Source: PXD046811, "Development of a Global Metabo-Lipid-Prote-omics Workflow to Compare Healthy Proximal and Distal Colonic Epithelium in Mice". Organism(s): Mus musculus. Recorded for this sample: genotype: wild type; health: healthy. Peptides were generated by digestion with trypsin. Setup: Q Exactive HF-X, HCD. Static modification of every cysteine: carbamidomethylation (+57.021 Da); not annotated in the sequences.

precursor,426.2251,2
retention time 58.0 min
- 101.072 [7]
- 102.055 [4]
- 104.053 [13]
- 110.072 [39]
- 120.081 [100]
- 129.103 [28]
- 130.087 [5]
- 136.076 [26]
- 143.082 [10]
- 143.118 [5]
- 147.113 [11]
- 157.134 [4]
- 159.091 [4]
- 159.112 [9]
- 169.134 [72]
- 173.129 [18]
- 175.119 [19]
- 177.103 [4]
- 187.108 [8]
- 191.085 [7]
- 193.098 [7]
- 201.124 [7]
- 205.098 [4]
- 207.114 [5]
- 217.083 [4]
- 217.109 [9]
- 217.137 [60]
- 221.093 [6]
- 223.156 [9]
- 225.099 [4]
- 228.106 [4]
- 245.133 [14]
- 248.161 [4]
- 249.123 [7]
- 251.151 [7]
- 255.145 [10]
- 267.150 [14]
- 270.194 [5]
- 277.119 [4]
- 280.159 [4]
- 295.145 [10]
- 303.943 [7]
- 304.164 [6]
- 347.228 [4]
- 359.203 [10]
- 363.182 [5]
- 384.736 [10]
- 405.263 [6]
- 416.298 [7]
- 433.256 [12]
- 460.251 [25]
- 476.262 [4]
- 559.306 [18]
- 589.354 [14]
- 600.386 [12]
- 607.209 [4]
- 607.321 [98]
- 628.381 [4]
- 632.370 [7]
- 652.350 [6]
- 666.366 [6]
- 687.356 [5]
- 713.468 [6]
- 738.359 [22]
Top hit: LMFTSPR, firm, 99%
Mods: none | Theoretical neutral mass: 850.4371 Da | Precursor mass error: -1.7 ppm | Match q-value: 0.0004 | From protein: GRIP domain-containing protein (Golga4, Q3UYD1) | Species: Mus musculus | Residues the ladder does not order: S5-P6
Peak annotations: 104.053 = imm(M), 120.081 = imm(F), 175.119 = y1, 217.137 = a2, 245.133 = b2, 249.123 = int. FT, 255.145 = y2-NH3, 304.164 = y5++, 359.203 = y3, 460.251 = y4, 607.321 = y5, 738.359 = y6